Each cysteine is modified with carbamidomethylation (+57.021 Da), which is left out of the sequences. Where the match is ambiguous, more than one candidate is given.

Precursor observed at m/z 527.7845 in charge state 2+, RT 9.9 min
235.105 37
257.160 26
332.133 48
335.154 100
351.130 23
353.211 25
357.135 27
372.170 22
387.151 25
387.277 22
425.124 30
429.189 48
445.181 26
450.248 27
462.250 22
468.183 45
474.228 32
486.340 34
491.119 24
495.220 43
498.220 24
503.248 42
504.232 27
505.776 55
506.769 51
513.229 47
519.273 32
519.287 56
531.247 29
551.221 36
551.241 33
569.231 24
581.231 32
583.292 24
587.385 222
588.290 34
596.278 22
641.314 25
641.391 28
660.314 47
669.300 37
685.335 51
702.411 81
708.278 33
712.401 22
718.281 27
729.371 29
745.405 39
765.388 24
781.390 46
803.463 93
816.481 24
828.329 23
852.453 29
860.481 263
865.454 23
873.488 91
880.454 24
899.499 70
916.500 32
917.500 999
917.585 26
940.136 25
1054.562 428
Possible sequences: {"HGGTDTVLVR": "99%"}
PTMs: none
Molecular formula: C44H75N15O15
Calculated mass: 1053.5567 Da
Error: -2.1 ppm
Share of listed intensity explained: 61%
Bond coverage: 9 of 9
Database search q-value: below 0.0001
Order not shown by the fragments: none
Peak annotations:
- y2-NH3, 257.160
- y3, 387.277
- y9-H2O++, 450.248
- b5, 468.183
- y4, 486.340
- parent-NH3++, 519.273
- b6-H2O, 551.221
- b6, 569.231
- y5, 587.385
- y6, 702.411
- b8, 781.390
- y7, 803.463
- a9, 852.453
- y8, 860.481
- b9, 880.454
- y9-H2O, 899.499
- y9, 917.500
- parent, 1054.562

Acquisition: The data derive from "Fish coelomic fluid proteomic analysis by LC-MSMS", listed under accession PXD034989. Digest: trypsin. Mass spectrometer: timsTOF Pro.